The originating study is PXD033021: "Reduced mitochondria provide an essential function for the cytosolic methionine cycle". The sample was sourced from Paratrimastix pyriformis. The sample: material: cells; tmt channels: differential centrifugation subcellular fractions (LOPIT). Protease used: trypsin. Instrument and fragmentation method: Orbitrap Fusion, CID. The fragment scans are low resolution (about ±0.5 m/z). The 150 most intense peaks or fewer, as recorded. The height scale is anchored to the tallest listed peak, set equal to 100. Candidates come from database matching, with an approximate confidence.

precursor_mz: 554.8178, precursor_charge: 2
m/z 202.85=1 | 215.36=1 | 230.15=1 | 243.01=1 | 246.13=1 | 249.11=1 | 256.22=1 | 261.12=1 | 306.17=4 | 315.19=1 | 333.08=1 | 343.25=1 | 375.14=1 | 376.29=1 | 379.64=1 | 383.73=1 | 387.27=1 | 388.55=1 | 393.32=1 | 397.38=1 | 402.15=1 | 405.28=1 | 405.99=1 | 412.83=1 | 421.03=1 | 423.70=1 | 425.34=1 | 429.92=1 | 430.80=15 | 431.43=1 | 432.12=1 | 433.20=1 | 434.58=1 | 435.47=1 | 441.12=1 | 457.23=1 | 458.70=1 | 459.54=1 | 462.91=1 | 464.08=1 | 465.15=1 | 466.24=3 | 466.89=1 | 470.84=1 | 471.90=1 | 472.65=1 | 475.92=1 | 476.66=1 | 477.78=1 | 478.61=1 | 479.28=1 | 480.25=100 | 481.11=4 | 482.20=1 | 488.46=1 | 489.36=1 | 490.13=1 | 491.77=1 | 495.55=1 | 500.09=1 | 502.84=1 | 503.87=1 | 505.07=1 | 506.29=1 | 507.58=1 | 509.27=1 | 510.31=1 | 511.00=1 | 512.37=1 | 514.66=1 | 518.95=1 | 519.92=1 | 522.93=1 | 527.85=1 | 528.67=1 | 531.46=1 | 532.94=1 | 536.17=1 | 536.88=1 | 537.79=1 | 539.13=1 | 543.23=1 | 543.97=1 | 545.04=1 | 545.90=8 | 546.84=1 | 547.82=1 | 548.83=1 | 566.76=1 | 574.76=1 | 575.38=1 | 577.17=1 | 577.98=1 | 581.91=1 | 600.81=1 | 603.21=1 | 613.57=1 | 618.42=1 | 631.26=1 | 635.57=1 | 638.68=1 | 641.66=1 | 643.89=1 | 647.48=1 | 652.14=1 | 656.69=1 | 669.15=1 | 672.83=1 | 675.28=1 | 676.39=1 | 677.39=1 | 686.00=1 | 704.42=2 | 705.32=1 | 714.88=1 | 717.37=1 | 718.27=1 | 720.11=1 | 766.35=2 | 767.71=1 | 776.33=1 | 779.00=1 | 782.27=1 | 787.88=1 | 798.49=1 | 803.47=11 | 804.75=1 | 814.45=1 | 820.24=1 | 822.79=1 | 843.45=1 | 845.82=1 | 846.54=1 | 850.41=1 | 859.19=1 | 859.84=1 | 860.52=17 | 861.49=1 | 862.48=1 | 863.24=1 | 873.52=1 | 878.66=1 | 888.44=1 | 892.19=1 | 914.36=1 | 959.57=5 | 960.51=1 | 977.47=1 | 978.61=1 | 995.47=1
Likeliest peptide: [TMT6plex]-IPYTVGVM
Estimated confidence: confident
Mods: a TMT 6/10/11-plex tag on the N-terminus | Precursor error: +0.8 ppm | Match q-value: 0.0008 | Specificity: one end was not made by the enzyme
Peak identities: 306.17 (y3) | 545.90 (precursor-H2O(2+)) | 704.42 (b4) | 705.32 (b4+i) | 803.47 (b5) | 860.52 (b6) | 861.49 (b6+i) | 959.57 (b7) | 960.51 (b7+i)